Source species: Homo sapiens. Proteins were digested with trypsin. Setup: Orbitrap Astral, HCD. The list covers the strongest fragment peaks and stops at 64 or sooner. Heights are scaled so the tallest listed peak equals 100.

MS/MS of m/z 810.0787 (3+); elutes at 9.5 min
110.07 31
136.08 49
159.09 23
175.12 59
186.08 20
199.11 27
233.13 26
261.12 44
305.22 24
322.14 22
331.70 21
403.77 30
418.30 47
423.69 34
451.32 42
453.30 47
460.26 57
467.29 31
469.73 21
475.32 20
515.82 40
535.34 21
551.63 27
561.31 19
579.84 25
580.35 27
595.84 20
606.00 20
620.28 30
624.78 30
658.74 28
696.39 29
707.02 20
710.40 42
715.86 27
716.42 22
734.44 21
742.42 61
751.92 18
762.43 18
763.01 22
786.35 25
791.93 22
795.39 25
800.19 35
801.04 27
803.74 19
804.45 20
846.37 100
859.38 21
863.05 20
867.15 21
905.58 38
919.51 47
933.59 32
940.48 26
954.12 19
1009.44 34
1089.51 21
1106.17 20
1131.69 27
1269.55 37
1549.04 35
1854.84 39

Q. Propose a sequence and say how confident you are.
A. [TMTpro]-RLPYVPEPYYPESGWDR (prob. 98%)

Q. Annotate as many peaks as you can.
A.
immonium Y 136.08
immonium W 159.09
y1+ 175.12
cleaved tag 305.22
y7++ 423.69
b5++ 467.29
b6++ 515.82
b7++ 580.35
y5+ 620.28
b9++ 710.40
b10++ 791.93
y7+ 846.37
b5+ 933.59
y8+ 1009.44
y10+ 1269.55
y15+ 1854.84